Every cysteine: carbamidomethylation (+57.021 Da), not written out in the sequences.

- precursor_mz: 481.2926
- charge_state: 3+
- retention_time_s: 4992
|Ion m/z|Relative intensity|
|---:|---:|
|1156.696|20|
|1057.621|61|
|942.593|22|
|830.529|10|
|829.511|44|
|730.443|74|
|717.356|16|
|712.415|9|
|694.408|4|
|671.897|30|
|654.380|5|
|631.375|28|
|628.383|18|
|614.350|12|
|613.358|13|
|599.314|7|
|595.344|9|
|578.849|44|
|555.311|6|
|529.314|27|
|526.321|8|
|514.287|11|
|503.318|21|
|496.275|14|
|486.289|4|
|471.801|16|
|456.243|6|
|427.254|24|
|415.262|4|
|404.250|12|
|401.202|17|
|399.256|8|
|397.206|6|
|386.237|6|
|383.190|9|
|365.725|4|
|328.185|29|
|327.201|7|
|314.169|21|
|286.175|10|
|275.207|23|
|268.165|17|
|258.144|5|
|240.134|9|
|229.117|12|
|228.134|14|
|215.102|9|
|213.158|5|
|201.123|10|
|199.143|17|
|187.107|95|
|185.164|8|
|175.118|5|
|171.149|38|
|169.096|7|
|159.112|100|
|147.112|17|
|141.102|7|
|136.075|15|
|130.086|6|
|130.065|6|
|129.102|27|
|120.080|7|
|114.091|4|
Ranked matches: {"VSVVDLVVQVEKK": "99%"}
Elemental formula: C65H116N16O20
Intensity explained: 88%
Backbone bonds with an ion: 12 of 12
Protein: Glyceraldehyde-3-phosphate dehydrogenase (AXG93_4577s1050, A0A176W4W7)
Cleavage: one end was not made by the enzyme
Explained peaks: {"y1-H2O": 129.102, "y1-NH3": 130.086, "y1": 147.112, "a2": 159.112, "b2-H2O": 169.096, "int(VV-CO)": 171.149, "int(LV-CO)": 185.164, "b2": 187.107, "int(VV)": 199.143, "int(DL-CO)": 201.123, "int(LV)": 213.158, "int(VD)": 215.102, "int(VQ)": 228.134, "int(DL)": 229.117, "int(EK-H2O)": 240.134, "int(EK)": 258.144, "b3-H2O": 268.165, "y2": 275.207, "b3": 286.175, "int(VVD)": 314.169, "int(VVQ)": 327.201, "int(VDL)": 328.185, "y6++": 365.725, "y3-H2O": 386.237, "int(SVVD)": 401.202, "y3": 404.250, "y7++": 415.262, "int(VVDL)": 427.254, "int(VQVE)": 456.243, "y8++": 471.801, "y4-NH3": 486.289, "y4": 503.318, "y9++": 529.314, "y10++": 578.849, "b6-H2O": 595.344, "b6": 613.358, "y5-NH3": 614.350, "y11++": 628.383, "y5": 631.375, "y12++": 671.897, "b7-H2O": 694.408, "b7": 712.415, "y6": 730.443, "y7": 829.511, "y8": 942.593, "y9": 1057.621, "y10": 1156.696}

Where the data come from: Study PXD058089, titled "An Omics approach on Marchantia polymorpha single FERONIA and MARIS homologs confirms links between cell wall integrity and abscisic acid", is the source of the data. The sample was prepared from Marchantia polymorpha. The sample: run type: fraction series; material: thallus with rhizoids; pooled conditions: Tak-1, Tak-2, Mpfer-1, Mpmri-1; extract: strong cation exchange fractionation; fraction: SCX fraction 8. Protease used: trypsin. The measurements used Q Exactive Plus as the mass spectrometer and HCD for fragmentation.